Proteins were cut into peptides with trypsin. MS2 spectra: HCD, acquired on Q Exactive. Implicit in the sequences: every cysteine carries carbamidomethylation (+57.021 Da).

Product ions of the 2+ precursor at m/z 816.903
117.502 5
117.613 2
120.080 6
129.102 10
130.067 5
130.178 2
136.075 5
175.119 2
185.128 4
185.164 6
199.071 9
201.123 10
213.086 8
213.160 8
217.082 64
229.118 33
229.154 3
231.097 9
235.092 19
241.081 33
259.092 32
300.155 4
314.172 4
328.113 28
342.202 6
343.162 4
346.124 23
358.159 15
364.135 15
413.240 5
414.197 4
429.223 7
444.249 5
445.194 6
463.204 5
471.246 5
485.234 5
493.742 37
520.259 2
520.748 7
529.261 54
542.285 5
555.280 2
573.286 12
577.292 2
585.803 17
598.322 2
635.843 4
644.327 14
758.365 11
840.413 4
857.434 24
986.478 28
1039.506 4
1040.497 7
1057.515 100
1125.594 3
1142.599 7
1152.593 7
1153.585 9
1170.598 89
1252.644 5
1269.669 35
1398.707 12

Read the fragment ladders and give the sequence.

The precursor's neutral mass is 1631.791 Da, given m/z 816.903 and charge 2+.

The y-ion series, read from the C-terminus, with a start of 19.018 (water plus a proton):
y2 235.092: +216.074 = tentatively D + T, or E + S, order unknown
y3 364.135: +129.043 = E
y4 463.204: +99.069 = V
Gap between the last y ion and the whole peptide (MH+): 1169.59 = a gap, not read here

b series, N-terminal end first, starting from the mass of a proton (1.007):
b 444.249: +443.242 = a gap, not read here
b 573.286: +129.037 = E
b 644.327: +71.041 = A
b 758.365: +114.038 = N
b 857.434: +99.069 = V
b 986.478: +129.044 = E
b 1057.515: +71.037 = A
b 1170.598: +113.083 = L/I
b 1269.669: +99.071 = V
b 1398.707: +129.038 = E
Difference between MH+ less water and the last b ion: 216.08 = tentatively D + T, or E + S, order unknown

Result: [443.242]EANVEALVE[216.074], incomplete where a mass is shown. L = Leu or Ile.

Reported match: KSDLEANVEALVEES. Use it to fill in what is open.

- KSDL: calculated 443.238, observed 443.242
- ES: calculated 216.075, observed 216.074
The whole peptide comes to 1631.789 Da, against 1631.791 measured.

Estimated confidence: confident, 99%
Fragment annotation: 185.128 (AL internal), 185.164 (LV-CO internal), 201.123 (DL-CO internal), 213.160 (LV internal), 217.082 (y2-H2O), 229.118 (DL internal), 231.097 (EE-CO internal), 235.092 (y2), 241.081 (EE-H2O internal), 259.092 (EE internal), 300.155 (VEA internal), 314.172 (LEA internal), 342.202 (LVE internal), 343.162 (NVE internal), 346.124 (y3-H2O), 358.159 (DLE internal), 364.135 (y3), 413.240 (VEAL internal), 414.197 (EANV internal), 429.223 (b8(2+)), 444.249 (b4), 445.194 (y4-H2O), 463.204 (y4), 471.246 (LVEE internal), 485.234 (b9-NH3(2+)), 493.742 (b9(2+)), 520.259 (b10-H2O(2+)), 520.748 (b10-NH3(2+)), 529.261 (b10(2+)), 555.280 (b5-H2O), 573.286 (b5), 577.292 (b11-NH3(2+)), 585.803 (b11(2+)), 644.327 (b6), 758.365 (b7), 840.413 (b8-NH3), 857.434 (b8), 986.478 (b9), 1039.506 (b10-H2O), 1040.497 (b10-NH3), 1057.515 (b10), 1142.599 (a11), 1152.593 (b11-H2O), 1170.598 (b11), 1252.644 (b12-NH3), 1269.669 (b12), 1398.707 (b13)